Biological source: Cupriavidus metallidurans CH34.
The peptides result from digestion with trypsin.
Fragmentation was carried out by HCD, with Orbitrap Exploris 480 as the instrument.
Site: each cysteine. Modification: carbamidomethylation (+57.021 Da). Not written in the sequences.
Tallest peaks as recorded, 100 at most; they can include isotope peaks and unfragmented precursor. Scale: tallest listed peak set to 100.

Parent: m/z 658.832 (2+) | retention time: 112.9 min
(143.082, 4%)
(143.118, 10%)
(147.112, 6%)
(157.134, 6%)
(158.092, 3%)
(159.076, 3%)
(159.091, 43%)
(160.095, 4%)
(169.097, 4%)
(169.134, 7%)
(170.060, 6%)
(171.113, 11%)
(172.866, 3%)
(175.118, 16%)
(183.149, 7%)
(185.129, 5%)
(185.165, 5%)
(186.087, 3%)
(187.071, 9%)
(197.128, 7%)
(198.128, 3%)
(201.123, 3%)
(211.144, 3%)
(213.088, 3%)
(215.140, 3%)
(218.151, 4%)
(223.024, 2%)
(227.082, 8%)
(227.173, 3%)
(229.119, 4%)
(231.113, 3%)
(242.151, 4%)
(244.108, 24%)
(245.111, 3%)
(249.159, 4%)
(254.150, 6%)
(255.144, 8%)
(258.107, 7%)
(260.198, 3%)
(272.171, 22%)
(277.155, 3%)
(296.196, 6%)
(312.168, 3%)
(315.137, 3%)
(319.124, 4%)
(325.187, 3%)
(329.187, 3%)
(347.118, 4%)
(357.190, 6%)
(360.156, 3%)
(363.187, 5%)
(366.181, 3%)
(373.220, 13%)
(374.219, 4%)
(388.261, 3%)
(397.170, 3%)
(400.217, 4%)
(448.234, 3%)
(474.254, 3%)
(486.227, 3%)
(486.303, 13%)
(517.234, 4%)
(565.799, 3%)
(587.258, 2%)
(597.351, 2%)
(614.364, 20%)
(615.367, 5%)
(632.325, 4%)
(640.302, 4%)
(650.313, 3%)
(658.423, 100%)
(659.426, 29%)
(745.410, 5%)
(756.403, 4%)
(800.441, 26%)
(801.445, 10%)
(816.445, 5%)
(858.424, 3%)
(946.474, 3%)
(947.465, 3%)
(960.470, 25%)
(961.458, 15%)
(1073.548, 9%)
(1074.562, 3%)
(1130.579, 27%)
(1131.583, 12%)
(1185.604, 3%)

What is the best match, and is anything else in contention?
WGLCWQITPR (confidence 0.99)

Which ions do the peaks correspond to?
y1 (175.118); y2 (272.171); y3 (373.220); y4 (486.303); y5 (614.364); y6 (800.441); y7 (960.470); y8 (1073.548); y9 (1130.579); y9^2+ (565.799); b2 (244.108); b3 (357.190); y1-NH3 (158.092); y2-NH3 (255.144); precursor-NH3^2+ (650.313); int GL-CO (143.118); int GL (171.113); int IT-H2O (197.128); int IT (215.140); int QI (242.151); int CW-CO (319.124); int CW (347.118); imm W (159.091); imm W 13C (160.095); b2 13C (245.111); y5 13C (615.367); y6 13C (801.445); y9 13C (1131.583)